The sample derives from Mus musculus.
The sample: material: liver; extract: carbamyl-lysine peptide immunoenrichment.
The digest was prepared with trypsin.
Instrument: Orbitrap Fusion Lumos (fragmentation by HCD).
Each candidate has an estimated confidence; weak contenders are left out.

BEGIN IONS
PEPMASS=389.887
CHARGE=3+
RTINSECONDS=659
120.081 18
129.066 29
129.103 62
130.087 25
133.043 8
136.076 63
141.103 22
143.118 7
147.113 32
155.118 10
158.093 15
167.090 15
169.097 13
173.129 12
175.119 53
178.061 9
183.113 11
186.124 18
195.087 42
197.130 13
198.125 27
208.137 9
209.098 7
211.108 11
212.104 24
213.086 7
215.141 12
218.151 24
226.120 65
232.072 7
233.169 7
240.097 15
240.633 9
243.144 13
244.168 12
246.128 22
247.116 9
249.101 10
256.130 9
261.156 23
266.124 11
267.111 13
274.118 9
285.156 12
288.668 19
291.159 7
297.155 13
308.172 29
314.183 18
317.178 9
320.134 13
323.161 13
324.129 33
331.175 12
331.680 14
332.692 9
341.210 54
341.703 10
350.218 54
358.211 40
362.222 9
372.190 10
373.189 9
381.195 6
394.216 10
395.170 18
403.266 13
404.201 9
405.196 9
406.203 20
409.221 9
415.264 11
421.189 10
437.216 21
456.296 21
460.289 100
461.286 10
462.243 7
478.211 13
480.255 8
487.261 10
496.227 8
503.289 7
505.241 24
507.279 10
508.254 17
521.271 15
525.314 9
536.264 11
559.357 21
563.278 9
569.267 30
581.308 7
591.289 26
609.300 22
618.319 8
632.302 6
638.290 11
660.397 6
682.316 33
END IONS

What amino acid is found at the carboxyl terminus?
The residue is lysine (K).

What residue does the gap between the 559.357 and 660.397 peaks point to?
The observed gap, 101.040, agrees with the residue mass of threonine (T), 101.048.

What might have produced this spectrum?
#1 LGHEATVGK(cam)AK [0.90]

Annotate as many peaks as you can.
y1-H2O at 129.103, y1-NH3 at 130.087, a2 at 143.118, y1 at 147.113, y2 at 218.151, b3 at 308.172, y3 at 403.266, a4 at 409.221, b4 at 437.216, y4 at 460.289, a5 at 480.255, b5 at 508.254, y5 at 559.357, a6 at 581.308, b6-H2O at 591.289, b6 at 609.300, y6 at 660.397

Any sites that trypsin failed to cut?
No missed cleavages.

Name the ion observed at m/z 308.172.
m/z 308.172 corresponds to b3, i.e. the first 3 residues (LGH), charge 1+.

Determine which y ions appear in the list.
y1, y2, y3, y4, y5 and y6.